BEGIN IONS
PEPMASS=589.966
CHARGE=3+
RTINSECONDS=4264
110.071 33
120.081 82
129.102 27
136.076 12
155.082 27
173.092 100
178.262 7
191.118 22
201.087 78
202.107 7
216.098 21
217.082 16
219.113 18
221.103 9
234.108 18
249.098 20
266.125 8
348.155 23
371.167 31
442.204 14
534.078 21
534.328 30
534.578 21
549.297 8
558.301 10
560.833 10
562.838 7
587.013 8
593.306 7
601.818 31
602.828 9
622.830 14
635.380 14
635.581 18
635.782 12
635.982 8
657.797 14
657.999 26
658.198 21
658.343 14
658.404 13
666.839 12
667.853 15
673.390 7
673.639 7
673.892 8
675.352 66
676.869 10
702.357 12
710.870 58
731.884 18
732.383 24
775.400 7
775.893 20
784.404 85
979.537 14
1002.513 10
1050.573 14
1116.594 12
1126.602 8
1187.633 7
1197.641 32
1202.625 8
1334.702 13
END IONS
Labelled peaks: 234.108 y2 +QS | 371.167 y3 +H | 442.204 y4 +A | 1002.513 y8 | 558.301 y9++ +L | 1202.625 y10 +S | 601.818 y10++ | 675.352 y11++ +F | 710.870 y12++ +A | 784.404 y13++ +F | 201.087 b2 +AE | 348.155 b3 +F | 216.098 y2-H2O | 217.082 y2-NH3 | 549.297 y9-H2O++ | 593.306 y10-NH3++ | 666.839 y11-NH3++ | 702.357 y12-NH3++ | 775.400 y13-H2O++ | 775.893 y13-NH3++ | 173.092 a2 | 191.118 int(FA-CO) | 219.113 int(FA) | 266.125 int(HQ) | 110.071 Imm-H | 120.081 Imm-F | 136.076 Imm-Y
Shortlist:
1. AEFAFSLYRQLAHQS (very strong, 99%)
PTMs: none | Elemental formula: C81H118N22O23 | Explained intensity: 60% | Cleavages seen: 9 of 14 | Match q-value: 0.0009 | Protein: Alpha-1-antitrypsin (SERPINA1, P01009) | Position in protein: 55-69 | Protein's organism: Homo sapiens | Measured neutral mass: 1766.876 Da | Residues whose order the peaks leave open: A1-E2, Y8-L11, Q14-S15

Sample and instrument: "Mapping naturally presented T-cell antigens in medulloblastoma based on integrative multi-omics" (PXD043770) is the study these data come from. Sample origin: Homo sapiens. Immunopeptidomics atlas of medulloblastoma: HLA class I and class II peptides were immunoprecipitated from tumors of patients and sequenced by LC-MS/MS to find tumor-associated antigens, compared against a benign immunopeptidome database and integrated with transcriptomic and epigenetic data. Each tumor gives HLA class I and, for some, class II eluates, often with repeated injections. Conditions of this sample: material: brain tumor tissue; clinical group: medulloblastoma; extract: HLA class II immunoprecipitation (Tü39 and L243). No protease was added before measurement. The mass spectrometer used was Orbitrap Fusion Lumos, with HCD as the fragmentation method.